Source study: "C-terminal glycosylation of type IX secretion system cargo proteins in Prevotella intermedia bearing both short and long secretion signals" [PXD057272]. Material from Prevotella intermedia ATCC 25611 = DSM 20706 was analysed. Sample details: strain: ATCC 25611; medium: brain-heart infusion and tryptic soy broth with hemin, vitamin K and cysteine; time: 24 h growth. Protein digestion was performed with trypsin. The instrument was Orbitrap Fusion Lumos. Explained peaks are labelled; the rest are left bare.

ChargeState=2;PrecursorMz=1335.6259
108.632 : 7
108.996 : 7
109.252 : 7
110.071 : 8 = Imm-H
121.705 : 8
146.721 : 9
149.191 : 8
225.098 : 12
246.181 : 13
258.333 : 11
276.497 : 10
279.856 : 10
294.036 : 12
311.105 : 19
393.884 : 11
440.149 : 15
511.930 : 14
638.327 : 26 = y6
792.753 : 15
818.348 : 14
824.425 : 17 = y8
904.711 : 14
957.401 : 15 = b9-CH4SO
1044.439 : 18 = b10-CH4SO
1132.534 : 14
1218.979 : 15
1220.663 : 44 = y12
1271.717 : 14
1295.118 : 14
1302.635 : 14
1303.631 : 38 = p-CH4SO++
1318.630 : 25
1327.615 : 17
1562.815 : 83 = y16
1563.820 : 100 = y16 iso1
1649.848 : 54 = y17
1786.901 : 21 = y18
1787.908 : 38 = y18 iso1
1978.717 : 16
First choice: M(+15.99)GDNSYSIHSPSSAPSVISVGATAYR
Confidence in the match: 60%
Alternatives: n/a
Precursor neutral mass: 2669.237 Da